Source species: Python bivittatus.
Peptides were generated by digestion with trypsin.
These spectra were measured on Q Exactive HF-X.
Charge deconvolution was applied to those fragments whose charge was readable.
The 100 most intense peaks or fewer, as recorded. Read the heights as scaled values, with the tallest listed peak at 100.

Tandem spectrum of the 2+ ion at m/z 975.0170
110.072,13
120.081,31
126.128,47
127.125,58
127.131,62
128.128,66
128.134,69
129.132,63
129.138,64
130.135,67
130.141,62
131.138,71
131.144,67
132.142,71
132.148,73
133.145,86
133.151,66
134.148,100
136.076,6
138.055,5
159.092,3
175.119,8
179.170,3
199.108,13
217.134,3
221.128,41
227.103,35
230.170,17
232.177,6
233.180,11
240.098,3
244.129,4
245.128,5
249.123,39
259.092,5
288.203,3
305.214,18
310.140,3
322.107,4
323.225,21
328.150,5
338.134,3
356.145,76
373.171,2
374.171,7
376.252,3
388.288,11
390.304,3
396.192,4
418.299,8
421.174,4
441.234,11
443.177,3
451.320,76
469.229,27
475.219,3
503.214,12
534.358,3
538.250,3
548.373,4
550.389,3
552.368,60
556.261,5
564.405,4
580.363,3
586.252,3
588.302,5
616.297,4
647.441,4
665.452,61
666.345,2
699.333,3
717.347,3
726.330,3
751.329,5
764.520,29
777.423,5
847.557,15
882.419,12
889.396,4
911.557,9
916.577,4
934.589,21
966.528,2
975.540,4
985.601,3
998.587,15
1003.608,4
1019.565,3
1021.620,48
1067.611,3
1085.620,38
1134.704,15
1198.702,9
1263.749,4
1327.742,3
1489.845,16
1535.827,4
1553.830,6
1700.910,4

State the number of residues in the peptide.
The peptide is 14 residues long.

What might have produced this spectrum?
TFFPEEISSM[Oxidation]VLTK[TMTpro]
Confidence: secure

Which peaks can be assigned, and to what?
m/z 120.08: immonium F
m/z 126.13: tag reporter
m/z 127.13: tag reporter
m/z 127.13: tag reporter
m/z 128.13: tag reporter
m/z 128.13: tag reporter
m/z 129.13: tag reporter
m/z 129.14: tag reporter
m/z 130.14: tag reporter
m/z 130.14: tag reporter
m/z 131.14: tag reporter
m/z 131.14: tag reporter
m/z 132.14: tag reporter
m/z 132.15: tag reporter
m/z 133.15: tag reporter
m/z 133.15: tag reporter
m/z 134.15: tag reporter
m/z 199.11: internal PE-CO
m/z 217.13: internal FP-CO
m/z 221.13: a2
m/z 227.10: internal PE
m/z 245.13: internal FP
m/z 249.12: b2
m/z 259.09: internal EE
m/z 305.21: tag ion
m/z 322.11: internal SSM[Oxidation]
m/z 338.13: internal PEE-H2O
m/z 356.15: internal PEE
m/z 374.17: internal FPE
m/z 396.19: b3
m/z 421.17: internal SSM[Oxidation]V
m/z 451.32: y1
m/z 469.23: internal PEEI
m/z 503.21: internal FPEE
m/z 534.36: y2-H2O
m/z 552.37: y2
m/z 556.26: internal PEEIS
m/z 647.44: y3-H2O
m/z 665.45: y3
m/z 751.33: b6
m/z 764.52: y4
m/z 777.42: y11++
m/z 847.56: y5-CH4SO
m/z 911.56: y5
m/z 934.59: y6-CH4SO
m/z 998.59: y6
m/z 1021.62: y7-CH4SO
m/z 1067.61: y7-H2O
m/z 1085.62: y7
m/z 1134.70: y8-CH4SO
m/z 1198.70: y8
m/z 1263.75: y9-CH4SO
m/z 1327.74: y9
m/z 1489.85: y11-CH4SO
m/z 1535.83: y11-H2O
m/z 1553.83: y11
m/z 1700.91: y12

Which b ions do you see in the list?
b2, b3 and b6.

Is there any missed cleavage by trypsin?
Missed sites: 0.